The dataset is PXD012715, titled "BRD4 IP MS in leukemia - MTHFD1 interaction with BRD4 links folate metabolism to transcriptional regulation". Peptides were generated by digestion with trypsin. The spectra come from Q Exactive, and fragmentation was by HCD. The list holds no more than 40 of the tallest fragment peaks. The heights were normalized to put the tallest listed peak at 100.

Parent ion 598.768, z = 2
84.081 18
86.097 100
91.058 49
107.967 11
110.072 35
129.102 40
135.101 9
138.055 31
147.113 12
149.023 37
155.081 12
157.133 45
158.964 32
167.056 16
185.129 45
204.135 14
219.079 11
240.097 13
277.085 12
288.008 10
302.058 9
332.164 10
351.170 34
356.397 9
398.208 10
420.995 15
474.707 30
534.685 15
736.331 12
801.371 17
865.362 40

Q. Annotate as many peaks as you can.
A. 84.081: K-NH3 immonium, 86.097: L/I immonium, 129.102: y1-H2O+, 147.113: y1+, 157.133: a2+, 185.129: b2+, 204.135: y2+, 219.079: internal-AM[Oxidation], 277.085: internal-M[Oxidation]E, 332.164: b3+, 351.170: y3+, 736.331: y6+, 801.371: y7-CH4SO+

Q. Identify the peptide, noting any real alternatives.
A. LAM[Oxidation]EQEQM[Oxidation]GK (99%)

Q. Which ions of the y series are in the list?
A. y1, y2, y3 and y6.